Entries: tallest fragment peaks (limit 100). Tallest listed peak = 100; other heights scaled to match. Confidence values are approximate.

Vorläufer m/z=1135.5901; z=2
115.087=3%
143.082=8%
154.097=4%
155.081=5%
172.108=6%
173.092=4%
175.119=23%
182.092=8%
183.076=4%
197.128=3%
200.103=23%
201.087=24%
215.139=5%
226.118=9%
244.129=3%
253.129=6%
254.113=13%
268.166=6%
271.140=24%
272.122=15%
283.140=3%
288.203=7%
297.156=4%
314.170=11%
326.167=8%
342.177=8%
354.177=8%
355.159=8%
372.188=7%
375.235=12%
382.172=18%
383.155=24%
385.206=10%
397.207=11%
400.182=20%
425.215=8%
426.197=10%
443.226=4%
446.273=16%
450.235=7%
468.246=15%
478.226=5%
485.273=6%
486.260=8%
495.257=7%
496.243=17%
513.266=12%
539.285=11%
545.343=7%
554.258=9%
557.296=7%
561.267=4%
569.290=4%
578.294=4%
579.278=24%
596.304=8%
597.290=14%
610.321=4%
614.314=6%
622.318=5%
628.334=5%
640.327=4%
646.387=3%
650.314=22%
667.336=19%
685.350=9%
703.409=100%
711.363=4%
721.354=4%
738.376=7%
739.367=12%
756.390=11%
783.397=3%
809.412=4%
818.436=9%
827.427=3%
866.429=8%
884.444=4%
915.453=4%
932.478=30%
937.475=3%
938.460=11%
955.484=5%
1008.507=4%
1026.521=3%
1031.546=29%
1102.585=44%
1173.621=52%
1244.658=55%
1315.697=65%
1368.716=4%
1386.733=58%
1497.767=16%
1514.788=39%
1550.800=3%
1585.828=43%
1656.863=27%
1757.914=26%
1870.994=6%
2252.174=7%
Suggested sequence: QAAELTAAQAAAAAVNDGTVASLR (99%)
Modifications: none; Formula: C94H160N30O35; Bonds covered: 22 of 23; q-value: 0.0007; Stretches of unproven order: Q1-A2
What each peak is: {"y1": 175.119, "y2": 288.203, "y3": 375.235, "y4": 446.273, "y5": 545.343, "y6": 646.387, "y7": 703.409, "y8": 818.436, "y9": 932.478, "y10": 1031.546, "y11": 1102.585, "y12": 1173.621, "y13": 1244.658, "y14": 1315.697, "y15": 1386.733, "y16": 1514.788, "y17": 1585.828, "y18": 1656.863, "y19": 1757.914, "y20": 1870.994, "b2": 200.103, "b3": 271.140, "b4": 400.182, "b5": 513.266, "b6": 614.314, "b7": 685.350, "b8": 756.390, "b9": 884.444, "b10": 955.484, "b11": 1026.521, "y9-NH3": 915.453, "y15-H2O": 1368.716, "y16-NH3": 1497.767, "b2-H2O": 182.092, "b2-NH3": 183.076, "b3-H2O": 253.129, "b3-NH3": 254.113, "b4-H2O": 382.172, "b4-NH3": 383.155, "b5-H2O": 495.257, "b5-NH3": 496.243, "b6-H2O": 596.304, "b6-NH3": 597.290, "b7-H2O": 667.336, "b8-H2O": 738.376, "b8-NH3": 739.367, "b9-H2O": 866.429, "b10-H2O": 937.475, "b10-NH3": 938.460, "b11-H2O": 1008.507, "a2": 172.108, "a4": 372.188, "a5": 485.273, "internal AA-CO": 115.087, "internal AA": 143.082, "internal TA-H2O": 155.081, "internal TA": 173.092, "internal LT-H2O": 197.128, "internal AE": 201.087, "internal LT": 215.139, "internal TAA-H2O": 226.118, "internal TAA": 244.129, "internal AAE": 272.122, "internal AEL": 314.170, "internal AAQA": 342.177, "internal AAEL": 385.206}

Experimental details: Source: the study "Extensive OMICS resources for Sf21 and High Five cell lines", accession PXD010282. Species in the dataset: Spodoptera frugiperda and Trichoplusia ni. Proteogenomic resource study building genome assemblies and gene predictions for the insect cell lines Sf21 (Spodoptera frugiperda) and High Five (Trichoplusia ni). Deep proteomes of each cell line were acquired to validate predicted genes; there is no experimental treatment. Experimental condition: strain: Sf21; material: cells; extract: tryptic peptides, high pH reversed-phase prefractionated; method: MaxQuant Andromeda peak list, HCD FTMS. Digestion protease: trypsin. These are deconvoluted peaks, so an ion of higher charge, the precursor included, can appear at its 1+ m/z.